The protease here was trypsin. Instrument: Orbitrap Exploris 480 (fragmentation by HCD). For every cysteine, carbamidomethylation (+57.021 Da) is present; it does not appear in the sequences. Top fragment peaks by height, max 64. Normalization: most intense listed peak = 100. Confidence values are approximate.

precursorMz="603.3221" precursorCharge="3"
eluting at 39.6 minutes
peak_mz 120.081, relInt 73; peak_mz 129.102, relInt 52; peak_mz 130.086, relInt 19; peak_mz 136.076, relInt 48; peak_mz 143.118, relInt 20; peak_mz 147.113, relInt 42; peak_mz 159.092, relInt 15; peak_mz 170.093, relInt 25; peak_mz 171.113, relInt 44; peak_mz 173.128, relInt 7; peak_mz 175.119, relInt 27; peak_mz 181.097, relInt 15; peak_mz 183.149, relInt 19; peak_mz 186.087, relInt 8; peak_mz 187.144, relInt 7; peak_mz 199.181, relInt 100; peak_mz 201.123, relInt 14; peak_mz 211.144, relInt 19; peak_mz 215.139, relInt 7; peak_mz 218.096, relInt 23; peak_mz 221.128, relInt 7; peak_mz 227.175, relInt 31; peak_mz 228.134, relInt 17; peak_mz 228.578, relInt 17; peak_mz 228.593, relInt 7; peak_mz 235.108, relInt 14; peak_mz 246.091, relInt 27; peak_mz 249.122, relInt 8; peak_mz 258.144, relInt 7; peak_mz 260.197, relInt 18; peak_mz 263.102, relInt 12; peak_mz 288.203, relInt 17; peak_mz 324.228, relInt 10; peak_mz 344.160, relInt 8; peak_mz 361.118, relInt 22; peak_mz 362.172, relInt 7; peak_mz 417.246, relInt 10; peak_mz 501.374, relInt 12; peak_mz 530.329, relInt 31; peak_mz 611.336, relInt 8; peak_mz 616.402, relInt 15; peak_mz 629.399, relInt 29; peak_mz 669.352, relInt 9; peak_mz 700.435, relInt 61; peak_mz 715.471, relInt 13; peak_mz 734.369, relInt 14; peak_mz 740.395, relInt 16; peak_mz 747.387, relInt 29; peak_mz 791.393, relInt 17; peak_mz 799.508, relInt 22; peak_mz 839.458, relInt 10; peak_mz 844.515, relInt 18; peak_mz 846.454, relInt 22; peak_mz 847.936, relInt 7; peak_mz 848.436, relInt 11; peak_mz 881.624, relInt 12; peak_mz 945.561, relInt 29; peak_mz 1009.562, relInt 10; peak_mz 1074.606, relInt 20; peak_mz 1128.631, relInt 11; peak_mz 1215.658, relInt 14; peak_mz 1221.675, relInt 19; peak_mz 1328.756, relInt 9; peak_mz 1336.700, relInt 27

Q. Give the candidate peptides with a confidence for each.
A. ILNMDFETEVDKILK, very strong

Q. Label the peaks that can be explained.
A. 120.08 (immonium F), 129.10 (y1-H2O), 130.09 (y1-NH3), 147.11 (y1), 187.14 (y3++), 199.18 (a2), 227.18 (b2), 260.20 (y2), 361.12 (int NMD), 501.37 (y4), 611.34 (y10++), 616.40 (y5), 715.47 (y6), 734.37 (y12++), 791.39 (y13++), 844.52 (y7), 847.94 (y14++), 848.44 (y14++ M+1), 945.56 (y8), 1074.61 (y9), 1221.68 (y10), 1336.70 (y11)

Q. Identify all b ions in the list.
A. b2.

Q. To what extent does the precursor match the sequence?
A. By calculation the m/z is 603.3219, which means an error of +0.4 ppm.